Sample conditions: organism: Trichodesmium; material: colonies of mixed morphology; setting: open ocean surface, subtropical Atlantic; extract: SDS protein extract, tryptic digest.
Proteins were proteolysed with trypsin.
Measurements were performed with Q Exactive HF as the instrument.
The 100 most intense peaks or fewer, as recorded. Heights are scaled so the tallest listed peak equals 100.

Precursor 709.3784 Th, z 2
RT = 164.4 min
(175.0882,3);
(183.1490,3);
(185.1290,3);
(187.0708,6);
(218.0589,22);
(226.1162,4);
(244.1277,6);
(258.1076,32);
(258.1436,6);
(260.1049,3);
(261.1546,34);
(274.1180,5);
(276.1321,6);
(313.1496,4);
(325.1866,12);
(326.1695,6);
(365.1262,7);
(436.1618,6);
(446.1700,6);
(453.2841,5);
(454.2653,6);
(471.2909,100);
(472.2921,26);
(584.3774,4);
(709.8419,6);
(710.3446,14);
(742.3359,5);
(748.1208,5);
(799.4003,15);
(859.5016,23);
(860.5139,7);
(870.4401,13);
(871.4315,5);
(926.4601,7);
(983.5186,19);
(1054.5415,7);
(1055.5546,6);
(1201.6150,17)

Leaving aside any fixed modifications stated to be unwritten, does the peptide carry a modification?
Modifications to report: none.

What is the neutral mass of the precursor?
The value is 1416.742 Da, the product of (m/z − 1.00728) and 2.

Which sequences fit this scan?
ADAMGIGFAIPINK
Estimated probability: 99%

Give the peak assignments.
185.13,internal-AI
187.07,b2+
244.13,y2-NH3+
258.11,b3+
260.10,internal-AMG
261.15,y2+
276.13,internal-GFA
325.19,internal-PIN
446.17,b5+
453.28,y4-H2O+
454.27,y4-NH3+
471.29,y4+
472.29,y4+ M+1
584.38,y5+
859.50,y8+